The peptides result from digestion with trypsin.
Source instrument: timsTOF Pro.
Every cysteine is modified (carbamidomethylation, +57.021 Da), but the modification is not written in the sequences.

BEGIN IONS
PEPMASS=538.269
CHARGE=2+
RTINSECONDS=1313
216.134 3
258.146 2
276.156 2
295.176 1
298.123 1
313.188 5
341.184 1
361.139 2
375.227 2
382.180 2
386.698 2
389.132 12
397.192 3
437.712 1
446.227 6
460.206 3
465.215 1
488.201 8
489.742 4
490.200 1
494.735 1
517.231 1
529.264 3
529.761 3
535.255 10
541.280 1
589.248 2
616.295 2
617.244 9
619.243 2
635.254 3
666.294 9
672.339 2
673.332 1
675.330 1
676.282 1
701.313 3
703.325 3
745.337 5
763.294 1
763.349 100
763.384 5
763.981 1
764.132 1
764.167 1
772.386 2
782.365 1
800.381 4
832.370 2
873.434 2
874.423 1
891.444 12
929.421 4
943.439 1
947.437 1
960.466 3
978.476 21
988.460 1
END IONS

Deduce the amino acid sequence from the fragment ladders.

The precursor at m/z 538.269, charge 2+, has a neutral mass of 1074.523 Da.

Starting from water plus a proton (19.018), the y series reads from the C-terminus:
y2 276.156: +257.138 = tentatively E + K, or R + T, order unknown
y3 375.227: +99.071 = V
y4 535.255: +160.028 = C(+57.02)
y5 666.294: +131.039 = M
y6 763.349: +97.055 = P
y7 891.444: +128.095 = K
y8 978.476: +87.032 = S
From the last y ion up to MH+: 97.05 = P

For the b series, read from the N-terminus and start from a proton (1.007):
b 313.188: +312.181 = residues left unassigned
b 541.280: +228.092 = tentatively D + L/I, or E + V, or M + P, or N + N, order unknown
b 701.313: +160.033 = C(+57.02)
b 800.381: +99.068 = V
b 929.421: +129.040 = E
From the last b ion up to MH+ less water: 128.10 = K

Assigned peptide PSKPMCVEK, theoretical mass 1074.520 Da.

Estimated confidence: 0.99
Identified fragments: 216.134 -> int(SK), 258.146 -> y_2-H2O, 276.156 -> y_2, 295.176 -> b_3-H2O, 313.188 -> b_3, 375.227 -> y_3, 382.180 -> y_6^2, 389.132 -> int(PMC), 437.712 -> y_7-NH3^2, 446.227 -> y_7^2, 465.215 -> b_8^2, 488.201 -> int(PMCV), 489.742 -> y_8^2, 529.264 -> precursor-H2O^2, 529.761 -> precursor-H2O^2 isotope, 535.255 -> y_4, 541.280 -> b_5, 617.244 -> int(PMCVE), 666.294 -> y_5, 701.313 -> b_6, 745.337 -> y_6-H2O, 763.349 -> y_6, 772.386 -> a_7, 782.365 -> b_7-H2O, 800.381 -> b_7, 873.434 -> y_7-H2O, 874.423 -> y_7-NH3, 891.444 -> y_7, 929.421 -> b_8, 960.466 -> y_8-H2O, 978.476 -> y_8